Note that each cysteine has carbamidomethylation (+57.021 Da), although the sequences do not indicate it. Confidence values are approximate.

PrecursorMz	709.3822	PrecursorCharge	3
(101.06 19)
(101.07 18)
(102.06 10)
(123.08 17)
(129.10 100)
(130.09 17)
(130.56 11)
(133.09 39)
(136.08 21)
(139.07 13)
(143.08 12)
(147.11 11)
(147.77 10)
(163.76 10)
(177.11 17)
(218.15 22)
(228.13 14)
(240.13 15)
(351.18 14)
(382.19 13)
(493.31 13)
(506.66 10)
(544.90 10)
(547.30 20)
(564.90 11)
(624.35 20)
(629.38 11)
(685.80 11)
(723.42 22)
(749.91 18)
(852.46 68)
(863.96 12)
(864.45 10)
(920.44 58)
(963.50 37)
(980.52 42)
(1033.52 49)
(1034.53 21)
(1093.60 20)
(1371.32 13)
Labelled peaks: 147.11 y1 +K, 218.15 y2 +A, 493.31 y4 +KF, 624.35 y5 +M, 723.42 y6 +V, 852.46 y7 +E, 980.52 y8 +Q, 1093.60 y9 +L, 547.30 y9++, 863.96 y16++, 143.08 b2 +AA, 920.44 b10, 1033.52 b11 +L, 129.10 y1-H2O, 130.09 y1-NH3, 963.50 y8-NH3, 228.13 int(GGL), 101.07 immonium Q, 102.06 immonium E, 136.08 immonium Y
Shortlist:
1. AAEKGYSVGGLLQEVMKFAK (confident, 99%)
Mods: none | Elemental formula: C96H156N24O28S | Calculated monoisotopic mass: 2125.1242 Da | Precursor error: +0.3 ppm | Bonds covered: 11 of 19 | Taxon: Homo sapiens | Stretches of unproven order: E3-K4, G5-G10, K17-F18

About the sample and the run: Sample: Homo sapiens. Sample details: material: ejaculated spermatozoa. The peptides come from proteins digested with trypsin. Spectra were acquired by HCD fragmentation.